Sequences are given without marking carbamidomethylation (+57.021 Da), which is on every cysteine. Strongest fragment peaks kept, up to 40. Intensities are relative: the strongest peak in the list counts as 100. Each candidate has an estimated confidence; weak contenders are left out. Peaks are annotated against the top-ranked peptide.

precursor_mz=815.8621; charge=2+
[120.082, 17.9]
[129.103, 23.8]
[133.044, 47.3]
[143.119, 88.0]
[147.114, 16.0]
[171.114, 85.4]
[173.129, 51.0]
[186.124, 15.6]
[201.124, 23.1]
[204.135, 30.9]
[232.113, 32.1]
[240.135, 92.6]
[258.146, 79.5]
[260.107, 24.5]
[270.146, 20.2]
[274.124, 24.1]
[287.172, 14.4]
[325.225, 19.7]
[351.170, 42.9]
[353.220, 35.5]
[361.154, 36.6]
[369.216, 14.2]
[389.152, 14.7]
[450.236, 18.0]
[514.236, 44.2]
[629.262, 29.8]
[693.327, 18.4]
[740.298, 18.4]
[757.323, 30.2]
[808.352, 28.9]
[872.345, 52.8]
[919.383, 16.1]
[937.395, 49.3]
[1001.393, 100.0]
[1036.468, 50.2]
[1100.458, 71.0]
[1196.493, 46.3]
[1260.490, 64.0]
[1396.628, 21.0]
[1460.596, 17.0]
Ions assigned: 129.103 is y1-H2O, 133.044 is Imm-C(cam), 143.119 is a2, 147.114 is y1, 171.114 is b2, 173.129 is int(SL-CO), 186.124 is y2-H2O, 201.124 is int(SL), 204.135 is y2, 232.113 is int(CV-CO), 240.135 is b3-H2O, 258.146 is b3, 260.107 is int(CV), 274.124 is int(LC), 287.172 is y3-CH4SO, 351.170 is y3, 353.220 is b4-H2O, 361.154 is int(SLC), 389.152 is int(CVE), 450.236 is y4-CH4SO, 514.236 is y4, 629.262 is y5, 693.327 is y6-CH4SO, 740.298 is y6-NH3, 757.323 is y6, 808.352 is y7-CH4SO, 872.345 is y7, 937.395 is y8-CH4SO, 1001.393 is y8, 1036.468 is y9-CH4SO, 1100.458 is y9, 1196.493 is y10-CH4SO, 1260.490 is y10, 1460.596 is y12
Assignment: AVSLCVEDQDYM(+15.99)GK, 0.99
Chemical formula: C67H107N17O26S2
Precursor mass error: +5.0 ppm
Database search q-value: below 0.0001

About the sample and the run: In terms of species, the sample is from Arabidopsis thaliana. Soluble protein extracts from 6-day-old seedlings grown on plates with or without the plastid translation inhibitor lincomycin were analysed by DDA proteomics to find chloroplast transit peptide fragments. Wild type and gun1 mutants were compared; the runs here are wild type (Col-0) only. Conditions of this sample: strain: Col-0; genotype: wild type; material: seedlings (cotyledons); treatment: lincomycin; time: 6 days after sowing; extract: soluble protein fraction. The protein sample was treated with trypsin for digestion. Acquisition was done on Q Exactive.